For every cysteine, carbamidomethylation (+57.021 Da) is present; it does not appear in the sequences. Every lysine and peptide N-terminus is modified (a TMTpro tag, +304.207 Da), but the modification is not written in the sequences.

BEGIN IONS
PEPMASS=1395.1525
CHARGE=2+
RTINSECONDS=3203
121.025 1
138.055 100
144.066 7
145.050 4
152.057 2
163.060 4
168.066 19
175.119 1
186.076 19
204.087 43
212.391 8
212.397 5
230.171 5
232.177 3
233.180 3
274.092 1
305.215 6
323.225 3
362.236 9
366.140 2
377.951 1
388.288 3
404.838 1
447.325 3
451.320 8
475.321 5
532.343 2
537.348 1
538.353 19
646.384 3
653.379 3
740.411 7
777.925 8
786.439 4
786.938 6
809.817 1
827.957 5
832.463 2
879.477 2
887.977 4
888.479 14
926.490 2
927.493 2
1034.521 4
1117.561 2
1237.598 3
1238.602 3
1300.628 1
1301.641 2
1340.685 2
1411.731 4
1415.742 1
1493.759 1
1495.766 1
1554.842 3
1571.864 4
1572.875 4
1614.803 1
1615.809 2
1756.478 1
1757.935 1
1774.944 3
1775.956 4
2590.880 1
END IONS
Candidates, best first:
- GIGN(+1216.42)WSDSK via the M+1 peak: highly likely, 90%
PTMs: an N-glycan of composition HexNAc2Hex5 on N4
Molecular formula: C103[13C]14H188N16[15N]4O56
Backbone bonds with an ion: 8 of 8
Source protein: Sortilin-related receptor (Sorl1, O88307)
Protein positions: 1730-1738
Measured neutral mass: 2788.290 Da (M+1 peak)
Ion assignments:
ox HexNAc fragment	138.055
ox HexNAc fragment	144.066
ox HexNAc-2H2O	168.066
ox HexNAc-H2O	186.076
ox HexNAc	204.087
cleaved tag	305.215
b1	362.236
ox HexHexNAc	366.140
a2	447.325
y1	451.320
b2	475.321
b3	532.343
y2	538.353
b4	646.384
y3	653.379
y4	740.411
Y0(2+)	786.439
Y0(2+) M+1	786.938
b5	832.463
Y1(2+)	887.977
Y1(2+) M+1	888.479
y5	926.490
y5 M+1	927.493
b7	1034.521
Y0	1571.864
Y0 M+1	1572.875
Y1	1774.944
Y1 M+1	1775.956

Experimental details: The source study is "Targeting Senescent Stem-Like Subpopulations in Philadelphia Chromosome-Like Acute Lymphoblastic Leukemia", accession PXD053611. The sample under study is from Mus musculus. Experimental condition: run type: fraction series; material: leukemia cells from xenograft; health: CRLF2-rearranged Ph-like B-cell acute lymphoblastic leukemia; treatment: ruxolitinib in vivo; extract: TiO2 phosphopeptide enrichment; mixed channels: ruxolitinib 0, 3, 7, 28, 56 days in two xenograft models; fraction: 18. Proteolytic enzyme: trypsin. Instrument = Q Exactive HF; fragmentation = HCD.